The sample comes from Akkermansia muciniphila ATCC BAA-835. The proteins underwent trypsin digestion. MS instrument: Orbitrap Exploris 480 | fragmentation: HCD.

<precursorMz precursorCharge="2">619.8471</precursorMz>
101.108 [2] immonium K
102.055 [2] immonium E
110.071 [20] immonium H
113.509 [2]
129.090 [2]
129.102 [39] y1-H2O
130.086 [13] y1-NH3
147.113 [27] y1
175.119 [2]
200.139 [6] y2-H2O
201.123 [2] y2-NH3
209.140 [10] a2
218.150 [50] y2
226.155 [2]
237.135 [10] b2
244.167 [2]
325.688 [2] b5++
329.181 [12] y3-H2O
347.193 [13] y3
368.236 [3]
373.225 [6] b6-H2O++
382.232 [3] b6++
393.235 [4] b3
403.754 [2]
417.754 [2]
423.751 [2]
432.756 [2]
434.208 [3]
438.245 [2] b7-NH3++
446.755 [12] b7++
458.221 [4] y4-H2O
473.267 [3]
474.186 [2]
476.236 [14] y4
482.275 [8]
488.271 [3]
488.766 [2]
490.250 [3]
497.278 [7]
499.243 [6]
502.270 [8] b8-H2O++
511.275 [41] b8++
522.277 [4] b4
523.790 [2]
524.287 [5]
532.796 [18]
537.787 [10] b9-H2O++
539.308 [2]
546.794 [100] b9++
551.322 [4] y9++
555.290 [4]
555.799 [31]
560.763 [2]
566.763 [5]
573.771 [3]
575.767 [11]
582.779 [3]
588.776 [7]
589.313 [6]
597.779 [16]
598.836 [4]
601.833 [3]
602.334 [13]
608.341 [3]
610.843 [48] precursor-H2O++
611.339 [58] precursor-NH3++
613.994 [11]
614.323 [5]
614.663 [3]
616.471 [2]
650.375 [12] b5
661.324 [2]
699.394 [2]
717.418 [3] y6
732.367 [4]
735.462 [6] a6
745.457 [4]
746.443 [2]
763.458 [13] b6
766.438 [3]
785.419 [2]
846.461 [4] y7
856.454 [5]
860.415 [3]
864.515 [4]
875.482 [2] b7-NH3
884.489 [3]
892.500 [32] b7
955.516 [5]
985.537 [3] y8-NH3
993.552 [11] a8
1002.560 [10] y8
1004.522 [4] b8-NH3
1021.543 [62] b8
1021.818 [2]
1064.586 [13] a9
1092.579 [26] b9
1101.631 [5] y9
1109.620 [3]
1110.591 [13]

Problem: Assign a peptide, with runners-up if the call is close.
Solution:
#1 HVREKIEEAK | 99%